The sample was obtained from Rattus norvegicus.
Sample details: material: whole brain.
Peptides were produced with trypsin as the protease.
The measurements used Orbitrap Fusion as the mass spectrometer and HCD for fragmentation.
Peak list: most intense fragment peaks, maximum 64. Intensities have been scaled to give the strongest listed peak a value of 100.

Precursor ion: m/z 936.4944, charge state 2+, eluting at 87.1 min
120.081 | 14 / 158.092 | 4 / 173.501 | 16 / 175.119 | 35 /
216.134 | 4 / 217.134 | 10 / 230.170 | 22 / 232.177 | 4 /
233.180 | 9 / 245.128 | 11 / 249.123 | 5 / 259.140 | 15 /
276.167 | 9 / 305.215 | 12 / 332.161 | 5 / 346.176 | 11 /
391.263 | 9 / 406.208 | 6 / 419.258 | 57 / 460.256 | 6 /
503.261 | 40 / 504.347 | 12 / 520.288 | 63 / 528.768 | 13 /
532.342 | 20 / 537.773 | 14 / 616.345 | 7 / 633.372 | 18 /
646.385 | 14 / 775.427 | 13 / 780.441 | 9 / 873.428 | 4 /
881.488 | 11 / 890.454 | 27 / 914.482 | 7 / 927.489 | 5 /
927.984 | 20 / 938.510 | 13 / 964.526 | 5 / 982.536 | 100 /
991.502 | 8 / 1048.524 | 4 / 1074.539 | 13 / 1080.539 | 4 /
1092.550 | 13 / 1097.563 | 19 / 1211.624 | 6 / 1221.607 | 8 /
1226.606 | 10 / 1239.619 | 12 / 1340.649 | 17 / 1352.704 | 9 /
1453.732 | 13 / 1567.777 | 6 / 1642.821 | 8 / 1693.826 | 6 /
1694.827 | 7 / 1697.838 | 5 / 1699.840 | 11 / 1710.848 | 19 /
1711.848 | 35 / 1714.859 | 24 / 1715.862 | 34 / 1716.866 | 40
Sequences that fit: {"[TMTpro]-NLNEDTTFLPFTR": "confident"}
PTMs: a TMTpro tag on the N-terminus
Theoretical neutral mass: 1870.9750 Da
Precursor error: -0.4 ppm
Share of listed intensity explained: 69%
Protein match: Thimet oligopeptidase (Thop1, P24155)
Protein positions: 181-193
Order not fixed by the main ion series: P10-F11
Assigned peaks: 982.536 (y(8)), 520.288 (y(4)), 419.258 (b(1)), 503.261 (y(4)-NH3), 175.119 (y(1)), 890.454 (b(5)), 927.984 (precursor-NH3²⁺), 532.342 (b(2)), 1097.563 (y(9)), 633.372 (y(5)), 1340.649 (y(11)), 259.140 (y(2)-NH3), 120.081 (immonium F), 646.385 (b(3)), 1092.550 (b(7)), 1074.539 (b(7)-H2O), 1453.732 (y(12)), 775.427 (b(4)), 1239.619 (b(8)), 504.347 (a(2)), 305.215 (whole tag), 346.176 (internal PFT), 245.128 (internal PF), 881.488 (y(7)), 217.134 (internal PF-CO), 1226.606 (y(10)), 276.167 (y(2)), 391.263 (a(1)), 780.441 (y(6)), 1352.704 (b(9)), 991.502 (b(6)), 1221.607 (b(8)-H2O), 616.345 (y(5)-NH3), 406.208 (y(3)-NH3), 1211.624 (a(8)), 249.123 (internal TF), 927.489 (precursor-H2O²⁺), 964.526 (y(8)-H2O), 158.092 (y(1)-NH3), 1080.539 (y(9)-NH3), 873.428 (b(5)-NH3)